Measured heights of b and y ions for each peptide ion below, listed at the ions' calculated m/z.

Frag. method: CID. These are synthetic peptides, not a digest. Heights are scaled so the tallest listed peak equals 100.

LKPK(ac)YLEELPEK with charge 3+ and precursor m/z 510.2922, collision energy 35
> 147.1128 1.0 y1
> 187.1077 1.0 y3++
> 242.1863 14.0 b2
> 243.6497 3.0 y4++
> 255.1759 1.0 b4++
> 276.1554 2.0 y2
> 336.7076 4.0 b5++
> 339.2391 2.0 b3
> 372.6924 4.0 y6++
> 373.2082 37.0 y3
> 393.2496 35.0 b6++
> 429.2344 14.0 y7++
> 457.7709 24.0 b7++
> 486.2922 16.0 y4
> 522.2922 5.0 b8++
> 578.8342 15.0 b9++
> 615.3348 37.0 y5
> 627.3607 2.0 b10++
> 644.3452 100.0 y10++
> 672.4079 17.0 b5
> 691.8820 8.0 b11++
> 708.3926 6.0 y11++
> 744.3774 47.0 y6
> 785.4920 9.0 b6
> 857.4615 6.0 y7
> 914.5346 4.0 b7
> 1043.5771 3.0 b8

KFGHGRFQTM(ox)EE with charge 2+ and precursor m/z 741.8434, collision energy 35
> 470.2510 23.1 b4
> 525.1861 7.7 y4
> 530.2778 7.7 b9++
> 575.7509 15.4 y9++
> 603.7955 61.5 b10++
> 668.3168 100.0 b11++
> 677.7959 84.6 y11++
> 683.3736 15.4 b6
> 830.4420 15.4 b7
> 958.5006 30.8 b8
> 1013.4357 38.5 y8
> 1150.4946 15.4 y9
> 1207.5160 30.8 y10
> 1354.5845 15.4 y11

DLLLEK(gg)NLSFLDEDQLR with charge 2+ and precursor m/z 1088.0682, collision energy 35
> 342.2024 7.0 b3
> 416.2616 24.0 y3
> 455.2864 5.0 b4
> 527.3006 3.0 b8++
> 531.2885 17.0 y4
> 561.7749 1.0 y9++
> 584.3290 10.0 b5
> 618.3170 3.0 y10++
> 644.3508 3.0 b10++
> 660.3311 31.0 y5
> 675.3384 1.0 y11++
> 700.8928 2.0 b11++
> 758.4063 3.0 b12++
> 775.3581 59.0 y6
> 796.4073 15.0 y12++
> 826.4669 15.0 b6
> 860.9286 18.0 y13++
> 880.4411 4.0 b14++
> 888.4421 61.0 y7
> 917.4707 35.0 y14++
> 940.5098 10.0 b7
> 944.4703 3.0 b15++
> 974.0128 28.0 y15++
> 1001.0124 9.0 b16++
> 1030.5548 51.0 y16++
> 1035.5105 76.0 y8
> 1053.5939 39.0 b8
> 1122.5426 100.0 y9
> 1140.6259 14.0 b9
> 1235.6266 35.0 y10
> 1287.6943 13.0 b10
> 1349.6696 51.0 y11
> 1400.7784 15.0 b11
> 1515.8053 11.0 b12
> 1591.8075 29.0 y12
> 1644.8479 6.0 b13
> 1720.8501 17.0 y13
> 1759.8749 11.0 b14
> 1833.9341 6.0 y14
> 1887.9335 3.0 b15

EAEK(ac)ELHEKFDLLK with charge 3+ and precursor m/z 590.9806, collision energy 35
> 201.0870 2.0 b2
> 244.6576 1.0 y4++
> 250.6212 1.0 b4++
> 260.1969 2.0 y2
> 318.1918 2.0 y5++
> 330.1296 3.0 b3
> 373.2809 30.0 y3
> 382.2393 15.0 y6++
> 446.7606 23.0 y7++
> 488.3079 3.0 y4
> 500.2351 1.0 b4
> 504.7353 9.0 b8++
> 515.2900 50.0 y8++
> 568.7828 3.0 b9++
> 571.8320 61.0 y9++
> 629.2777 4.0 b5
> 635.3763 14.0 y5
> 636.3533 100.0 y10++
> 642.3170 2.0 b10++
> 699.8304 10.0 b11++
> 721.4061 58.0 y11++
> 742.3618 5.0 b6
> 756.3724 20.0 b12++
> 763.4713 2.0 y6
> 785.9274 59.0 y12++
> 812.9145 21.0 b13++
> 821.4460 6.0 y13++
> 879.4207 1.0 b7
> 1008.4633 1.0 b8

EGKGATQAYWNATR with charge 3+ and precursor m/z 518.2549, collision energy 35
> 175.1190 2.0 y1
> 187.0713 2.0 b2
> 231.1270 2.0 y4++
> 276.1666 10.0 y2
> 324.1666 24.0 y5++
> 336.6692 3.0 b7++
> 347.2037 18.0 y3
> 372.1878 12.0 b4
> 405.6983 39.0 y6++
> 441.2169 14.0 y7++
> 443.2249 3.0 b5
> 453.7194 37.0 b9++
> 461.2467 56.0 y4
> 505.2462 3.0 y8++
> 544.2725 2.0 b6
> 546.7591 14.0 b10++
> 555.7700 4.0 y9++
> 603.7805 6.0 b11++
> 619.7993 1.0 y11++
> 639.2991 8.0 b12++
> 647.3260 100.0 y5
> 672.3311 6.0 b7
> 689.8229 6.0 b13++
> 712.3575 4.0 y13++
> 743.3682 16.0 b8
> 810.3893 28.0 y6
> 881.4265 12.0 y7
> 906.4316 8.0 b9

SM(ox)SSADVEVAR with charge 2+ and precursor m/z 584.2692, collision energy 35
> 175.1190 2.0 y1
> 235.0747 26.0 b2
> 246.1561 10.0 y2
> 322.1067 8.0 b3
> 345.2245 14.0 y3
> 409.1388 5.0 b4
> 467.2354 2.0 y9++
> 474.2671 27.0 y4
> 480.1759 6.0 b5
> 540.7531 8.0 y10++
> 573.3355 17.0 y5
> 595.2028 4.0 b6
> 688.3624 35.0 y6
> 694.2712 7.0 b7
> 759.3995 41.0 y7
> 823.3138 7.0 b8
> 846.4316 28.0 y8
> 922.3823 7.0 b9
> 933.4636 100.0 y9
> 993.4194 4.0 b10

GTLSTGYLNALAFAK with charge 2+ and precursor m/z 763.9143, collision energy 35
> 218.1499 2.4 y2
> 272.1605 1.2 b3
> 359.1925 5.9 b4
> 365.2183 25.9 y3
> 367.7134 1.2 y7++
> 424.2554 12.9 y8++
> 436.2554 41.2 y4
> 460.2402 4.7 b5
> 517.2617 3.5 b6
> 549.3395 16.5 y5
> 584.8217 3.5 y11++
> 620.3766 15.3 y6
> 628.3377 12.9 y12++
> 680.3250 5.9 b7
> 684.8797 24.7 y13++
> 734.4196 60.0 y7
> 735.4036 17.7 y14++
> 793.4091 8.2 b8
> 847.5036 67.0 y8
> 907.4520 3.5 b9
> 978.4891 5.9 b10
> 1010.5670 44.7 y9
> 1067.5884 100.0 y10
> 1091.5731 16.5 b11
> 1162.6102 14.1 b12
> 1168.6361 41.2 y11
> 1255.6681 29.4 y12
> 1309.6787 9.4 b13
> 1380.7158 7.1 b14

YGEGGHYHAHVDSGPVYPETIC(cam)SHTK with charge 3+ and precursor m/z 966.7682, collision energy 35
> 423.7105 2.0 y7++
> 472.2514 1.0 y4
> 486.7016 1.0 b9++
> 536.7582 5.0 y9++
> 555.2310 5.0 b10++
> 601.2365 3.0 b6
> 604.7653 6.0 b11++
> 618.2899 4.0 y10++
> 632.2820 4.0 y5
> 662.2787 14.0 b12++
> 667.8241 1.0 y11++
> 705.7947 8.0 b13++
> 716.3505 6.0 y12++
> 734.3054 6.0 b14++
> 744.8612 2.0 y13++
> 745.3661 5.0 y6
> 764.2998 4.0 b7
> 782.8318 3.0 b15++
> 788.3772 6.0 y14++
> 832.3660 48.0 b16++
> 845.8907 3.0 y15++
> 846.4138 7.0 y7
> 895.4249 2.0 y16++
> 901.3588 13.0 b8
> 913.8977 100.0 b17++
> 972.3959 2.0 b9
> 975.4564 2.0 y8
> 999.4729 4.0 y18++
> 1026.9454 9.0 b19++
> 1068.0023 5.0 y19++
> 1072.5092 76.0 y9
> 1077.4692 3.0 b20++
> 1109.4547 5.0 b10
> 1149.5341 3.0 y20++
> 1208.5232 4.0 b11
> 1214.0266 1.0 b22++
> 1218.0635 5.0 y21++
> 1235.5725 22.0 y10
> 1323.5502 5.0 b12
> 1326.0720 3.0 b24++
> 1334.6409 2.0 y11
> 1431.6937 6.0 y12
> 1467.6036 3.0 b14
> 1488.7151 3.0 y13
> 1575.7472 4.0 y14
> 1663.7249 1.0 b16
> 1690.7742 2.0 y15

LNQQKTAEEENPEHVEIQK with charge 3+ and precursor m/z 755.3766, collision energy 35
> 259.1526 2.4 y4++
> 275.1714 3.6 y2
> 356.1928 1.2 b3
> 377.2163 9.6 y6++
> 388.2554 15.7 y3
> 441.7376 1.2 y7++
> 457.2405 1.2 b8++
> 484.2514 2.4 b4
> 490.2640 41.0 y8++
> 517.2980 16.9 y4
> 521.7618 1.2 b9++
> 547.2855 43.4 y9++
> 586.2831 2.4 b10++
> 611.8068 8.4 y10++
> 612.3464 18.1 b5
> 616.3665 20.5 y5
> 643.3046 4.8 b11++
> 676.3281 21.7 y11++
> 691.8309 4.8 b12++
> 713.3940 10.8 b6
> 740.8494 16.9 y12++
> 776.3679 37.4 y13++
> 784.4312 6.0 b7
> 824.8817 8.4 b14++
> 826.8917 100.0 y14++
> 874.4159 16.9 b15++
> 882.4680 9.6 y7
> 890.9392 2.4 y15++
> 913.4738 12.0 b8
> 938.9372 38.6 b16++
> 954.9685 3.6 y16++
> 979.5208 49.4 y8
> 995.4792 36.1 b17++
> 1018.9978 2.4 y17++
> 1042.5164 10.8 b9
> 1059.5085 37.4 b18++
> 1076.0193 4.8 y18++
> 1093.5636 12.0 y9
> 1171.5590 13.2 b10
> 1222.6062 3.6 y10
> 1285.6019 8.4 b11
> 1351.6488 3.6 y11
> 1511.6973 2.4 b13

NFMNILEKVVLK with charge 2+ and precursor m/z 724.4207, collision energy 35
> 260.1969 18.0 y2
> 262.1186 15.0 b2
> 358.2393 4.0 y6++
> 359.2653 17.0 y3
> 393.1591 24.0 b3
> 458.3337 18.0 y4
> 471.3233 2.0 y8++
> 495.7575 9.0 b8++
> 507.2020 13.0 b4
> 528.3448 7.0 y9++
> 545.2917 8.0 b9++
> 586.4286 51.0 y5
> 593.8651 69.0 y10++
> 594.8259 6.0 b10++
> 620.2861 30.0 b5
> 651.3679 2.0 b11++
> 667.3992 34.0 y11++
> 715.4713 100.0 y6
> 733.3702 5.0 b6
> 828.5553 86.0 y7
> 862.4128 18.0 b7
> 941.6394 33.0 y8
> 990.5077 9.0 b8
> 1055.6823 66.0 y9
> 1089.5762 32.0 b9
> 1186.7228 49.0 y10
> 1188.6445 53.0 b10
> 1301.7286 30.0 b11

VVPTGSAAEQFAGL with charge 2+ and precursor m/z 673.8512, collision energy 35
> 189.1234 1.0 y2
> 199.1441 6.0 b2
> 260.1605 12.0 y3
> 397.2445 12.0 b4
> 407.2289 26.0 y4
> 454.2660 6.0 b5
> 535.2875 64.0 y5
> 541.2980 32.0 b6
> 612.3351 42.0 b7
> 664.3301 100.0 y6
> 683.3723 30.0 b8
> 735.3672 43.0 y7
> 806.4043 33.0 y8
> 812.4149 67.0 b9
> 893.4363 7.0 y9
> 940.4734 41.0 b10
> 950.4578 41.0 y10
> 1051.5055 3.0 y11
> 1087.5419 37.0 b11
> 1148.5582 25.0 y12
> 1158.5790 65.0 b12
> 1215.6005 24.0 b13